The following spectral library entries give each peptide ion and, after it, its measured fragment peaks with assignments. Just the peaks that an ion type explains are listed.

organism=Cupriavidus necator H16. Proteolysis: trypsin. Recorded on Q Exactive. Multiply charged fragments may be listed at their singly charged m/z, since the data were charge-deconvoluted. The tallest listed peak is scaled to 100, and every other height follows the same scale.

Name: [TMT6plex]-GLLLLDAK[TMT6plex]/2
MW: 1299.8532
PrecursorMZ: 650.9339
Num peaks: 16
230.171 52 whole tag
287.193 12 b1
372.282 11 a2
376.277 15 y1
400.277 19 b2
447.314 37 y2
485.366 4 a3
513.361 22 b3
562.341 9 y3
626.446 17 b4
675.424 10 y4
739.530 8 b5
788.510 8 y5
854.556 22 b6
901.593 6 y6
1300.860 100 p
Match probability: 99%

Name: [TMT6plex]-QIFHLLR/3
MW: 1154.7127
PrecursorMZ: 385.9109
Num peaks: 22
110.072 100 imm. H
120.082 96 imm. F
158.094 8 y1-NH3
175.120 53 y1
199.182 10 LL-CO internal
223.157 13 HL-CO internal
227.177 5 LL internal
230.172 32 whole tag
251.152 14 HL internal
271.175 11 y2-NH3
285.137 7 FH internal
288.205 21 y2
330.236 23 a1
358.231 99 b1
401.289 45 y3
443.320 15 a2
471.316 55 b2
521.322 4 y4-NH3
538.349 56 y4
590.388 8 a3
618.384 25 b3
685.417 9 y5
Match probability: 99%

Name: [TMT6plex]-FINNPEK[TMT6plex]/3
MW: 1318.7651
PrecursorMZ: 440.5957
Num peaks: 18
120.082 4 imm. F
199.109 14 PE-CO internal
227.104 6 PE internal
230.171 71 whole tag
349.245 25 a1
376.277 72 y1
377.240 91 b1
462.330 15 a2
487.310 58 y2-H2O
490.324 58 b2
505.320 69 y2
576.373 12 a3
584.363 23 y3-H2O
602.374 100 y3
604.367 67 b3
690.414 11 a4
701.383 7 b4-NH3
718.410 15 b4
Match probability: 99%